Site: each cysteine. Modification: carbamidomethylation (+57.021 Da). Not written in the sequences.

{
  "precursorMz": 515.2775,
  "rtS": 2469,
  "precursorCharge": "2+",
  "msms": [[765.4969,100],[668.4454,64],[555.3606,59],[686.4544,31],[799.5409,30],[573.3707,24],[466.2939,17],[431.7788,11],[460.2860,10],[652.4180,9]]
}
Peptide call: S[Phospho]PPLPAVIR
Estimated confidence: almost certain
PTMs: phosphorylation on S1 | Molecular formula: C44H77N12O14P | Calculated monoisotopic mass: 1028.5420 Da | Precursor error: -1.5 ppm | Intensity explained: 71% | Backbone bonds with an ion: 4 of 8 | Source protein: ATPase MORC2 (MORC2, Q9Y6X9)
Fragment ions: {"555.3606": "y5", "668.4454": "y6", "765.4969": "y7", "431.7788": "y8++", "466.2939": "precursor-H3PO4++"}

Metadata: Derived from Homo sapiens. Experimental condition: strain: P31/FUJ; material: acute myeloid leukaemia cell line cells; health: acute myeloid leukaemia; extract: phosphopeptide enrichment (TiO2). The digest was prepared with trypsin. The peptides were measured on Q Exactive.